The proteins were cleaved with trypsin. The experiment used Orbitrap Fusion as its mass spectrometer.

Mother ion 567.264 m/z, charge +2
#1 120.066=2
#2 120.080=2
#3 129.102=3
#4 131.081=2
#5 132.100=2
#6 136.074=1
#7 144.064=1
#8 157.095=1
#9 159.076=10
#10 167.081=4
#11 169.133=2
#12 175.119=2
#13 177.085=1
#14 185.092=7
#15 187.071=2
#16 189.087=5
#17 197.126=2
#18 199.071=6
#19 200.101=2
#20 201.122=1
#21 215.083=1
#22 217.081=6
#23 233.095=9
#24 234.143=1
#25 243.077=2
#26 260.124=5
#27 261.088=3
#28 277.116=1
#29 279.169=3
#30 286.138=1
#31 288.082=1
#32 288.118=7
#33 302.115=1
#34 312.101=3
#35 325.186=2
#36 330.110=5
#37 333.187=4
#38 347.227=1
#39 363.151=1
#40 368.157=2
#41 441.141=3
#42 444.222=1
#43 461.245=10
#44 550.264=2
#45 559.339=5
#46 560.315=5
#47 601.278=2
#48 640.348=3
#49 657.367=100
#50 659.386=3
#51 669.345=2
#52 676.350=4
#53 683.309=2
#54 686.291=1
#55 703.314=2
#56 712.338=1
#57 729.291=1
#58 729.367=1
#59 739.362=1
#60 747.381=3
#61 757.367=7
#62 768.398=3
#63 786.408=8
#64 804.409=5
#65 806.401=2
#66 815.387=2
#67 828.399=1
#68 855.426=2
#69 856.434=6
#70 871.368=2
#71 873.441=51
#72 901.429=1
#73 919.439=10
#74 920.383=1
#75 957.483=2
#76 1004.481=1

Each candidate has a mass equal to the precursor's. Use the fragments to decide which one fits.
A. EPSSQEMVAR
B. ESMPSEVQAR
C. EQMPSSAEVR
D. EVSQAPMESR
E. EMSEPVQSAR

E, EMSEPVQSAR. Matched b and y ion counts: 2 for A, 4 for B, 2 for C, 2 for D and 9 for E.

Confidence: 99%
Assignments:
y(1) +R: 175.119
y(3) +SA: 333.187
y(4) +Q: 461.245
y(5) +V: 560.315
y(6) +P: 657.367
y(7) +E: 786.408
y(8) +S: 873.441
y(9) +M: 1004.481
b(2) +EM: 261.088
y(4)-NH3: 444.222
y(7)-H2O: 768.398
y(8)-H2O: 855.426
b(2)-H2O: 243.077
b(3)-H2O: 330.110
a(2): 233.095
int(SA-CO): 131.081
int(SA): 159.076
int(PV-CO): 169.133
int(SE-CO): 189.087
int(PV): 197.126
int(SE-H2O): 199.071
int(SE): 217.081
int(PVQ): 325.186